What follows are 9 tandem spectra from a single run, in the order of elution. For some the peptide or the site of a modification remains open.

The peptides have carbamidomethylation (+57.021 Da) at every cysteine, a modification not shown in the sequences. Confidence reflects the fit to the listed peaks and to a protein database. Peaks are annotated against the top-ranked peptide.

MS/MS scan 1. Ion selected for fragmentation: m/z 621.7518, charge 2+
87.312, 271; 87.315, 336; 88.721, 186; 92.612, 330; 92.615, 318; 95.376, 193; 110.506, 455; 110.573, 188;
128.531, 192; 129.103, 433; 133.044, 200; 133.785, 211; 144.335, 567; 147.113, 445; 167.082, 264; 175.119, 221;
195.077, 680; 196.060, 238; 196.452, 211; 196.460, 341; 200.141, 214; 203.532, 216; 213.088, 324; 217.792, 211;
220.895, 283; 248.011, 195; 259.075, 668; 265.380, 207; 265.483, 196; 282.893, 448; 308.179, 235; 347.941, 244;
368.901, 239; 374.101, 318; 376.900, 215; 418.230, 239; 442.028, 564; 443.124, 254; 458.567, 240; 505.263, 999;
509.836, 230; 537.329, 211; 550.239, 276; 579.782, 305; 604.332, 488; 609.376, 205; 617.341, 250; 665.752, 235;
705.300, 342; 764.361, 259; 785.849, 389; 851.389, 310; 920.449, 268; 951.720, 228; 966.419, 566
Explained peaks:
505.263,y(5)
259.075,b(2)-18
966.419,y(9)
604.332,y(6)
147.113,y(1)
129.103,y(1)-18
213.088,b(2)-64
374.101,b(3)-18
851.389,y(8)
764.361,y(7)
418.230,y(4)
133.044,immonium C(cam)
Hits:
1. EM(ox)DSCVSAAEK - 0.99
Theoretical neutral mass: 1241.4904 Da; Precursor mass error: -1.1 ppm; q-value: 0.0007; Species: Sparus aurata; Observed mass: 1241.489 Da; Residues the ladder does not order: E1-M2, A8-E10

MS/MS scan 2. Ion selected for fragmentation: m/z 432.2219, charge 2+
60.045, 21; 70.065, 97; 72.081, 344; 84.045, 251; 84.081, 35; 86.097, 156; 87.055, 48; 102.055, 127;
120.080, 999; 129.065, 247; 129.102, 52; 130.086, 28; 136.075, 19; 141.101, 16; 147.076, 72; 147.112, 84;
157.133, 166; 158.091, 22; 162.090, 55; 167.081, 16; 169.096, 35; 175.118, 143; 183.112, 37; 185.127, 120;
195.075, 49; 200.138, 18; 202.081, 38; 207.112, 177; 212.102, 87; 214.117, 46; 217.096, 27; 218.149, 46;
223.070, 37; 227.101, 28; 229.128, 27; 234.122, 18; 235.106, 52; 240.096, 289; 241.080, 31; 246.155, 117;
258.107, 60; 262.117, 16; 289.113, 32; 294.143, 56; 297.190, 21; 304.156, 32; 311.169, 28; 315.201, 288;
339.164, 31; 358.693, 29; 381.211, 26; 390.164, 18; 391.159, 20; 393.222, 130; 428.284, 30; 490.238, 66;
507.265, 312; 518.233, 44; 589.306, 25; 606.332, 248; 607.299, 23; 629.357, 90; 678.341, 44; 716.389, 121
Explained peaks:
120.080,immonium F
72.081,immonium V
507.265,y(4)
240.096,b(2)-18
84.045,immonium E-18
606.332,y(5)
175.118,y(1)
393.222,y(3)
102.055,a(1)
246.155,y(2)
490.238,y(4)-17
258.107,b(2)
87.055,immonium N
214.117,int VN
339.164,b(3)-18
241.080,b(2)-17
229.128,y(2)-17
589.306,y(5)-17
158.091,y(1)-17
234.122,int NF-28
262.117,int NF
Hits:
1. EQVNFAR - 0.99
Theoretical neutral mass: 862.4297 Da; Precursor mass error: -0.5 ppm; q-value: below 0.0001; Species: Sparus aurata; Observed mass: 862.429 Da; Residues the ladder does not order: E1-Q2

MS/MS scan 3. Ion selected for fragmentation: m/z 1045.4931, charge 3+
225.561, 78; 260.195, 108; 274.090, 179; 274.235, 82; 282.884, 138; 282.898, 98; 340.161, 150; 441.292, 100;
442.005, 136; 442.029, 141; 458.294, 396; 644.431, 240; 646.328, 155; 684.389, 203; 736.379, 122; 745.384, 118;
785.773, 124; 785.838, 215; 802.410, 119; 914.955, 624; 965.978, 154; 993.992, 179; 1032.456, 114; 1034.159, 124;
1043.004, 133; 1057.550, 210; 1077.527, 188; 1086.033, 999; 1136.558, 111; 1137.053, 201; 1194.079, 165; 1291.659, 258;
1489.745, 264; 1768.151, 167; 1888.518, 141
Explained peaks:
1086.033,y(21)^2
914.955,y(17)^2
458.294,y(4)
1489.745,y(14)
1291.659,y(12)
1057.550,y(10)
684.389,y(6)
1137.053,y(22)^2+i
1077.527,y(21)-17^2
993.992,y(19)^2
646.328,y(12)^2
340.161,int PQN
736.379,y(14)-18^2
802.410,y(15)^2
745.384,y(14)^2
1136.558,y(22)^2
260.195,y(2)
Hits:
1. GFGGSSQQNTPSGTPQNPTPHGQSTPEPTLK - 0.90
Theoretical neutral mass: 3133.4701 Da; Precursor mass error: -4.0 ppm; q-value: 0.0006; Species: Sparus aurata; Observed mass: 3133.457 Da; Residues the ladder does not order: G1-N9, P11-S12, G13-T14, P15-Q16, P18-T19, P20-H21, G22-T25, P26-E27, P28-T29, L30-K31

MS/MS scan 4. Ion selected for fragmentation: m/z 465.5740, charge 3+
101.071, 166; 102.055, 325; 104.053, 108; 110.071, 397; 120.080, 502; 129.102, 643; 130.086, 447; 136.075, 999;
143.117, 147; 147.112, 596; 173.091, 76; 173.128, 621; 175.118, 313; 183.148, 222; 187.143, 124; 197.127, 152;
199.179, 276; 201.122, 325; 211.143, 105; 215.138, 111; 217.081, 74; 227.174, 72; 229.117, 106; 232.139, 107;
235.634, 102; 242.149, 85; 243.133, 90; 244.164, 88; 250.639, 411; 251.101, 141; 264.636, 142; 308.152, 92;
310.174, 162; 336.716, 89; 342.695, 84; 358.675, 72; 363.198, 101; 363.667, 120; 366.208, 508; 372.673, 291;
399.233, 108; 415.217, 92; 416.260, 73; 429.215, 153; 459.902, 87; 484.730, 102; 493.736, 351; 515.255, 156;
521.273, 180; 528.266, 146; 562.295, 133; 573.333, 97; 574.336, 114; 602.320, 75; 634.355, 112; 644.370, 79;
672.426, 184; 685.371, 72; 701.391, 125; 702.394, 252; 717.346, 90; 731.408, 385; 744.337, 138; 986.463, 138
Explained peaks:
136.075,immonium Y
129.102,y(1)-18
147.112,y(1)
120.080,immonium F
130.086,y(1)-17
110.071,immonium H
493.736,b(8)^2
102.055,immonium E
372.673,b(6)^2
310.174,y(2)
429.215,b(7)^2
528.266,b(4)
264.636,b(4)^2
744.337,b(6)
986.463,b(8)
363.667,b(6)-18^2
484.730,b(8)-18^2
308.152,b(5)^2
Hits:
1. SRFHSEIEVYK - 0.99
Theoretical neutral mass: 1393.6990 Da; Precursor mass error: +0.8 ppm; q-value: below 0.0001; Species: Sparus aurata; Observed mass: 1393.700 Da; Residues the ladder does not order: S1-H4

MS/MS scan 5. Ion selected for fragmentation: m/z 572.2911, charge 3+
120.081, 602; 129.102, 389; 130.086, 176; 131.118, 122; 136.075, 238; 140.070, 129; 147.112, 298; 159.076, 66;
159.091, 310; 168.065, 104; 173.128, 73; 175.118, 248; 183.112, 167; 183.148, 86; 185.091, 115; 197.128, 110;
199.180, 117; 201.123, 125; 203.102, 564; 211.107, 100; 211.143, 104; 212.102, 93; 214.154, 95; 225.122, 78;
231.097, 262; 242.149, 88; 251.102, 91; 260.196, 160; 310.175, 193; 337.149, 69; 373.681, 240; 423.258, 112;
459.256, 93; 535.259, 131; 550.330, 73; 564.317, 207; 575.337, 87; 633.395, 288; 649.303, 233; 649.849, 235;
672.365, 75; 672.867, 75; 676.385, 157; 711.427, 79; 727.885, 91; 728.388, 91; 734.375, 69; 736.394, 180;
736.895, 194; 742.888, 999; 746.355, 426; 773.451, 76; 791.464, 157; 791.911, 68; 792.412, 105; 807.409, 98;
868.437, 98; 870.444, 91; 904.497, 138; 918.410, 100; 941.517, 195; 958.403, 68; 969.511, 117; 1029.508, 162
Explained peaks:
742.888,y(12)^2
203.102,a(2)
746.355,y(6)
159.091,immonium W
231.097,b(2)
175.118,y(1)
373.681,y(6)^2
649.849,y(11)^2
649.303,y(5)
941.517,a(8)
1029.508,y(9)
535.259,y(4)
969.511,b(8)
807.409,y(13)^2
870.444,b(7)
734.375,y(12)-17^2
Hits:
1. TEWLRPSVPNSSWR - 0.99
Theoretical neutral mass: 1713.8587 Da; Precursor mass error: -4.2 ppm; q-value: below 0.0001; Species: Sparus aurata; Observed mass: 1713.851 Da; Residues the ladder does not order: L4-R5, P6-S7, S11-W13

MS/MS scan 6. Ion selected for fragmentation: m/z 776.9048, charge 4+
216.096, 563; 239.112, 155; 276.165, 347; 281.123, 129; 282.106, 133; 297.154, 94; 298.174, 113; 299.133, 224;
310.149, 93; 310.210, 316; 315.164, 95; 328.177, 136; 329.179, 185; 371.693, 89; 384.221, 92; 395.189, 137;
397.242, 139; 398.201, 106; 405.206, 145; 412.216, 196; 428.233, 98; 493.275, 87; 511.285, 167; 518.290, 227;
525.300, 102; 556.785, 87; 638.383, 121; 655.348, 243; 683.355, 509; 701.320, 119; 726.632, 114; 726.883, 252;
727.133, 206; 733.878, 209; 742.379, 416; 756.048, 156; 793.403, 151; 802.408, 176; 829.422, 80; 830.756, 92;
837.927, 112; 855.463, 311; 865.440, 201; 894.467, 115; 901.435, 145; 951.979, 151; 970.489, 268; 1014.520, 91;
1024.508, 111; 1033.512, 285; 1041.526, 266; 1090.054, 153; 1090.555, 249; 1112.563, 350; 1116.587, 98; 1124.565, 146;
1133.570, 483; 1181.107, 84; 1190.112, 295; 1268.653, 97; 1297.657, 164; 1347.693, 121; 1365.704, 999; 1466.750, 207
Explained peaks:
1365.704,y(13)
216.096,int SQ
683.355,y(13)^2
1133.570,y(21)^2
742.379,y(6)
1112.563,y(10)
276.165,y(2)
310.210,int PLV
855.463,y(7)
1190.112,y(22)^2
1033.512,y(19)^2
970.489,y(8)
1041.526,y(9)
726.883,y(27)^4+i
1090.555,y(20)^2+i
655.348,y(5)
518.290,y(4)
299.133,b(3)
733.878,y(14)^2
1466.750,y(14)
727.133,y(27)^4+2i
865.440,y(24)^3
412.216,b(4)
329.179,int SQL
802.408,y(15)^2
511.285,b(5)
1297.657,y(24)^2
756.048,y(21)^3
239.112,int HT
1090.054,y(20)^2
951.979,y(18)^2
793.403,y(15)-18^2
1124.565,y(21)-18^2
405.206,y(3)
397.242,int SPLV
395.189,b(4)-17
328.177,y(5)^2
282.106,b(3)-17
281.123,b(3)-18
638.383,int PLVSQL
1347.693,y(13)-18
894.467,y(17)^2
726.632,y(27)^4
298.174,int SPL
837.927,y(16)^2
1024.508,y(9)-17
525.300,int PLVSQ
428.233,y(7)^2
1268.653,y(12)
315.164,int VSQ
297.154,int VSQ-18
310.149,int AHT
384.221,a(4)
371.693,y(6)^2
493.275,b(5)-18
556.785,y(10)^2
1181.107,y(22)-18^2
Hits:
1. NSPLVSQLSLYDIAHTPGVAADLSHIETR - 0.99
Theoretical neutral mass: 3103.5938 Da; Precursor mass error: -1.2 ppm; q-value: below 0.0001; Species: Sparus aurata; Observed mass: 3103.590 Da; Residues the ladder does not order: N1-S2, S6-Q7, G18-V19, T28-R29

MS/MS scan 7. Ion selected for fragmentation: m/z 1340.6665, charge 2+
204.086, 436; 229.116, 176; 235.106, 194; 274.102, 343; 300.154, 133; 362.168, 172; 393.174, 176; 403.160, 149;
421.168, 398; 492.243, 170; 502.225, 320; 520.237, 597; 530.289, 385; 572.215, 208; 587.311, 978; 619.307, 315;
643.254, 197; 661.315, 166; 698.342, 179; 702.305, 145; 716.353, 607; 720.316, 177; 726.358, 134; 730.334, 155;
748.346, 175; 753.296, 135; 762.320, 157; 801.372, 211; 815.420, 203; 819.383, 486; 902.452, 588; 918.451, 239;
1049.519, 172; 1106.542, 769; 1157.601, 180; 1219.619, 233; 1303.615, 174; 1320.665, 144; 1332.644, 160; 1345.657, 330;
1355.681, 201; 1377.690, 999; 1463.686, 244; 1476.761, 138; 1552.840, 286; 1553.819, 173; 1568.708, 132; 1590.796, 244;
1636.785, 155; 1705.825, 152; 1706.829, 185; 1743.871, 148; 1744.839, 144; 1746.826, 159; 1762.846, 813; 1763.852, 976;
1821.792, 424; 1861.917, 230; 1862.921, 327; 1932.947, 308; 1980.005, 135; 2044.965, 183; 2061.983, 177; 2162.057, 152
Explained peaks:
1377.690,y(14)
587.311,y(6)
1763.852,y(18)+i
1762.846,y(18)
1106.542,y(11)
716.353,y(7)
520.237,b(5)
902.452,y(9)
819.383,b(8)
421.168,b(4)
530.289,y(5)
274.102,b(3)
1862.921,y(19)+i
502.225,b(5)-18
619.307,b(6)
1932.947,y(20)
1590.796,y(16)
918.451,b(9)
1219.619,y(12)
1861.917,y(19)
801.372,b(8)-18
815.420,y(8)
235.106,int FS
1706.829,y(17)+i
2044.965,y(21)-17
698.342,y(7)-18
2061.983,y(21)
393.174,a(4)
229.116,int VE
748.346,b(7)
1303.615,b(13)
362.168,int DFV
1049.519,y(10)
492.243,a(5)
730.334,b(7)-18
1705.825,y(17)
403.160,b(4)-18
1320.665,y(13)
1744.839,y(18)-18
1476.761,y(15)
300.154,int VEA
Hits:
1. SADFVVEAVGDNVGTLGFSVEGPSQAK - 0.90
Theoretical neutral mass: 2679.3028 Da; Precursor mass error: +5.8 ppm; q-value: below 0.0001; Species: Sparus aurata; Observed mass: 2679.318 Da; Residues the ladder does not order: S1-D3, P23-K27

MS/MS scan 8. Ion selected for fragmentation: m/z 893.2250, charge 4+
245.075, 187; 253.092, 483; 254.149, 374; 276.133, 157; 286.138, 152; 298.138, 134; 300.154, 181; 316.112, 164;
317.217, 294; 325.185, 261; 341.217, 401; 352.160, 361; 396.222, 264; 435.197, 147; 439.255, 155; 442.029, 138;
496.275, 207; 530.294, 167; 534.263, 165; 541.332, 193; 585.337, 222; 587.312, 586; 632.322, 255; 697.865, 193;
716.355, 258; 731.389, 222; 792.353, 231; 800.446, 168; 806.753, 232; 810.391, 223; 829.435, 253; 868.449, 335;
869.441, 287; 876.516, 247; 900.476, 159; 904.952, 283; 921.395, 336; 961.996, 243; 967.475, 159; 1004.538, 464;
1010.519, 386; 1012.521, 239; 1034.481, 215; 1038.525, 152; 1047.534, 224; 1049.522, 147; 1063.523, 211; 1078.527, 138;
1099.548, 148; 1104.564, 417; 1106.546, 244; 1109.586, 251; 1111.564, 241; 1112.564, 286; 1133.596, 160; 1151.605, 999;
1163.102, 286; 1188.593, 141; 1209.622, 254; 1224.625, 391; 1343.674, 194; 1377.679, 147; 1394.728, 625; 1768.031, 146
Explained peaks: no ion series assigned
Hits: no confident match
Observed mass: 3568.871 Da

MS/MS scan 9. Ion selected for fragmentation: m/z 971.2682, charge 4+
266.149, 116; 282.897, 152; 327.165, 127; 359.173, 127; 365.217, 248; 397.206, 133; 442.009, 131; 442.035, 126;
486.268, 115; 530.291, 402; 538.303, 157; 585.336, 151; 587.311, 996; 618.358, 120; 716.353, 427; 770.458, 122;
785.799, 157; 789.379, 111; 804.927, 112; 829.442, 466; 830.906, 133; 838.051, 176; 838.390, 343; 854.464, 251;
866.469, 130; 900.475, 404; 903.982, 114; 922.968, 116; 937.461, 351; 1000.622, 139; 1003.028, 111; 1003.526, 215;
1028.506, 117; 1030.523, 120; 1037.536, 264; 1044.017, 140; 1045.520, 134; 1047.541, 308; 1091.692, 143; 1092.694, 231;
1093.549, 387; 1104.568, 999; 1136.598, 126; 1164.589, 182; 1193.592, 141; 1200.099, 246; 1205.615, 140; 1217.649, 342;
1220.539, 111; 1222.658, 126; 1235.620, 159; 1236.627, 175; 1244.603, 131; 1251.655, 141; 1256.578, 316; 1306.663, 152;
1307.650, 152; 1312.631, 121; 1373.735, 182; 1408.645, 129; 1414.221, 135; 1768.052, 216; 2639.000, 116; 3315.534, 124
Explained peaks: no ion series assigned
Hits: not identified
Observed mass: 3881.044 Da
Some peaks fit a peptide that may have been co-isolated: AWGPGLEGGIVGKPAAFVVESIGTDVGVLGFAIEGPSQAK, charge 4, m/z 971.02; its peaks: y(5) 530.291, y(6) 587.311, y(7) 716.353, y(8) 829.442, y(9) 900.475, b(11) 1037.536, y(10) 1047.541, y(11) 1104.568, y(12) 1217.649, b(13) 1222.658, y(14) 1373.735

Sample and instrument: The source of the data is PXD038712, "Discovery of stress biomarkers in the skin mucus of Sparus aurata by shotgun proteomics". Sample origin: Sparus aurata. Conditions of this sample: material: skin mucus; treatment: hypoxia. The proteins underwent trypsin digestion. Spectrometer: Q Exactive.